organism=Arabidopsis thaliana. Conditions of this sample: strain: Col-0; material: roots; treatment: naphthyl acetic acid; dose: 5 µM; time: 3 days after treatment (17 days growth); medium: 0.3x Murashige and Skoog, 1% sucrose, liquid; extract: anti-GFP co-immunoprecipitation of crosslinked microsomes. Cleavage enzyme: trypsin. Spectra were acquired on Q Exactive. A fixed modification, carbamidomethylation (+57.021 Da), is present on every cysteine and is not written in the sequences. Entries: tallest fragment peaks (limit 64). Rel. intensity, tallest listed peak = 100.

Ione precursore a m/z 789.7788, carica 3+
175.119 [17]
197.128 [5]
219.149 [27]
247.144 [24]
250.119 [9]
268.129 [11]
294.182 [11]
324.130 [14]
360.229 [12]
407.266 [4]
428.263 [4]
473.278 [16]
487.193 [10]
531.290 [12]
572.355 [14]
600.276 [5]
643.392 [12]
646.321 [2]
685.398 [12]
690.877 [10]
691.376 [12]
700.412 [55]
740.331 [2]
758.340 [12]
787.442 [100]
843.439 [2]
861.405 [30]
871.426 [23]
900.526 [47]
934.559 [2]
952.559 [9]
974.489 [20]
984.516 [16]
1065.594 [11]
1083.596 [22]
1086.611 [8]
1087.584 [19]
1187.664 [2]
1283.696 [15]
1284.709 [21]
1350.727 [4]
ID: FVLLLQHTMPTSVLSGAVANLR
P(correct): 0.99
Lower-ranked matches: none close
Intensity explained: 61%
Bond coverage: 13 of 21
Fragment assignments: 175.12 (y1+); 219.15 (a2+); 247.14 (b2+); 360.23 (b3+); 473.28 (y4+); 572.36 (y5+); 643.39 (y6+); 700.41 (y7+); 787.44 (y8+); 900.53 (y9+); 934.56 (b8-H2O+); 952.56 (b8+); 1065.59 (b9-H2O+); 1083.60 (b9+); 1086.61 (y11+); 1187.66 (y12+); 1284.71 (y13+); 1350.73 (b12-H2O+)
Probable second peptide in the scan: DAHYLTGLLPPVILSQDVQER (3+), giving 324.13 (b3+); 487.19 (b4+); 531.29 (y4+); 600.28 (b5+); 861.41 (y7+); 871.43 (b8+); 974.49 (y8+); 984.52 (b9+); 1283.70 (y11+)